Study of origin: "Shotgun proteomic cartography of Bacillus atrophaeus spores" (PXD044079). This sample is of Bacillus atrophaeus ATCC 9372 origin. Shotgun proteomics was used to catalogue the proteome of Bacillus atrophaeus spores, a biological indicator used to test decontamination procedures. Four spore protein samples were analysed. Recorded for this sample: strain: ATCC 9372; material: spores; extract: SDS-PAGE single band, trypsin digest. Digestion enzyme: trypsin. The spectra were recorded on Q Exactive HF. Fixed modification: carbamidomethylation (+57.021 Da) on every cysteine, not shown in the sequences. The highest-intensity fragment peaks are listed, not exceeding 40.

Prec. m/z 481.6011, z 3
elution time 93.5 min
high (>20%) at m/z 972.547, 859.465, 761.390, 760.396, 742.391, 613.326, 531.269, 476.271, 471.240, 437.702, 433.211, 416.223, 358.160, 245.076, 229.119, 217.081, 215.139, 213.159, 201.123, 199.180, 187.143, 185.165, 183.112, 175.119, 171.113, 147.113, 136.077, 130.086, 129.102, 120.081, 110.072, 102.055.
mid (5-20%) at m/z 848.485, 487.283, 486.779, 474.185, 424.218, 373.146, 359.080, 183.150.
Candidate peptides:
* IDEIIVFHSLEK (99%)
Mods: none
Monoisotopic mass: 1441.7817 Da
Explained intensity: 68%
Bonds covered: 8 of 11
Protein match: ClpC (BATR1942_19040, A0ABN3ZFB9)
Position in protein: 705-716
Order not shown by the fragments: I1-D2, S9-E11
Ion assignments:
* 102.055 = imm(E)
* 110.072 = imm(H)
* 120.081 = imm(F)
* 129.102 = y1-H2O
* 130.086 = y1-NH3
* 147.113 = y1
* 185.165 = int. IV-CO
* 201.123 = a2
* 213.159 = int. IV
* 217.081 = int. DE-CO
* 229.119 = b2
* 245.076 = int. DE
* 358.160 = b3
* 471.240 = b4
* 476.271 = y4
* 486.779 = y8++
* 487.283 = y8++ 13C
* 613.326 = y5
* 742.391 = y6-H2O
* 760.396 = y6
* 859.465 = y7
* 972.547 = y8